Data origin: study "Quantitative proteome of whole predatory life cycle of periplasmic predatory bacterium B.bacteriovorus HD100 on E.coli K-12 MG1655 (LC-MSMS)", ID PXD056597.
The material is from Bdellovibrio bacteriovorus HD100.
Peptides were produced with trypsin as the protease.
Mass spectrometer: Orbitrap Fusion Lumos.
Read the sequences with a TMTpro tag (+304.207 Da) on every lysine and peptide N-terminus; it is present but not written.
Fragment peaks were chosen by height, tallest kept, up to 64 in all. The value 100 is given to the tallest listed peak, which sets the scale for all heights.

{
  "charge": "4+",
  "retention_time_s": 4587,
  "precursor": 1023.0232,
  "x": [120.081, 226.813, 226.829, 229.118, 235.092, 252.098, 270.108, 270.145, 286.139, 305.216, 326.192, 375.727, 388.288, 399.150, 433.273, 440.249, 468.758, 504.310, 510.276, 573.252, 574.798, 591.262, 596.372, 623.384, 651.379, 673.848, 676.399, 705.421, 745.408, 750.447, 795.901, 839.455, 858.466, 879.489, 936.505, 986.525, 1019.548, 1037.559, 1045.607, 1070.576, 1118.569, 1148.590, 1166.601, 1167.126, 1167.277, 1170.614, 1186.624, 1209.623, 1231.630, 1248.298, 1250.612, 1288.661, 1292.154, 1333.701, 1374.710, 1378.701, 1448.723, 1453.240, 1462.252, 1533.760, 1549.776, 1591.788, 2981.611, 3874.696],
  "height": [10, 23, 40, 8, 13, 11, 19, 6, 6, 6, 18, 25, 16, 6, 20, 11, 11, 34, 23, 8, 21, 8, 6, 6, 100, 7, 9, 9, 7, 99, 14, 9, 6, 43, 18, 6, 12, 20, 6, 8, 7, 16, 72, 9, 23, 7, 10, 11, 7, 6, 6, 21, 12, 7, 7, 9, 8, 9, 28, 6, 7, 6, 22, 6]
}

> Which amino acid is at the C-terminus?
E, that is, glutamate.

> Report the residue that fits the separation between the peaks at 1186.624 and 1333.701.
It works out to 147.077, which fits phenylalanine (F) (residue mass 147.068).

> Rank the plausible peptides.
QAFVEGTEPTAASNKAEEATDFYKQDLSE
Certainty: high, 99%
Alternatives: none in contention

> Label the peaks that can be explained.
b(3) 651.379, b(4) 750.447, b(8) 1166.601, b(5) 879.489, b(2) 504.310, y(21)++ 1462.252, b(1) 433.273, b(7) 1037.559, b(6) 936.505, b(8)-H2O 1148.590, y(2) 235.092, y(17)++ 1292.154, b(7)-H2O 1019.548, b(25)+++ 1209.623, F immonium 120.081, y(7) 1186.624, int YKQD 839.455, b(21)++ 1378.701, y(21)-H2O++ 1453.240, int KQD 676.399, int ASNK 705.421, y(5)-H2O 573.252, y(5) 591.262, b(15)++ 1070.576, int VE 229.118, y(9) 1448.723, y(8) 1333.701, b(17)++ 1170.614, y(10) 1549.776, whole tag 305.216, int YK 596.372, b(23)++ 1533.760, int VEG 286.139, int DFYK 858.466, a(3) 623.384, int PTA 270.145

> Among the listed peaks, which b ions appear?
b1, b2, b3, b4, b5, b6, b7, b8, b15, b17, b21, b23 and b25.

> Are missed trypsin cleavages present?
The enzyme failed to cut after K15 and K24, giving a count of 2.

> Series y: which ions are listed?
y2, y5, y7, y8, y9, y10, y17 and y21.